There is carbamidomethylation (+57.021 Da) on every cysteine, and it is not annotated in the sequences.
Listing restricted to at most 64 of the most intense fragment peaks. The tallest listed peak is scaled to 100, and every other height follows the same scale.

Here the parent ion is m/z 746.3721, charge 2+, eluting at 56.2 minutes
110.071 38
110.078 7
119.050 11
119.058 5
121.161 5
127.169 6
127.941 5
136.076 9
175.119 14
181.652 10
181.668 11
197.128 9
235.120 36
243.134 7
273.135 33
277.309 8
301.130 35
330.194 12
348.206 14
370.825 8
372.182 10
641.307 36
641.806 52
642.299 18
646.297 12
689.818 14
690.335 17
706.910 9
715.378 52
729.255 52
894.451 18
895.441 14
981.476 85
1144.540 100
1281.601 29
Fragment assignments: y1 (175.119), y8 (894.451), y9 (981.476), y10 (1144.540), y11 (1281.601), y11++ (641.307), y12++ (689.818), b3 (348.206), b3-H2O (330.194), int. PH (235.120), int. HY-CO (273.135), int. HY (301.130), immonium H (110.071), immonium Y (136.076), y11++ isotope (641.806)
Candidate peptides:
  LPHYSGSQYNLGR [99%]
Molecular formula: C66H98N20O20
Explained intensity: 66%
Cleavages seen: 6 of 12
From protein: Peptidoglycan endopeptidase RipA (ripA, O53168)
Position in protein: 398-410
Protein's organism: Mycobacterium tuberculosis
Neutral mass: 1490.730 Da

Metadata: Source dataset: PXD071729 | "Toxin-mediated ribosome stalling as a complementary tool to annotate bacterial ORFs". The material is from Mycobacterium tuberculosis H37Rv. Peptides were produced with trypsin as the protease. The data come from Orbitrap Eclipse.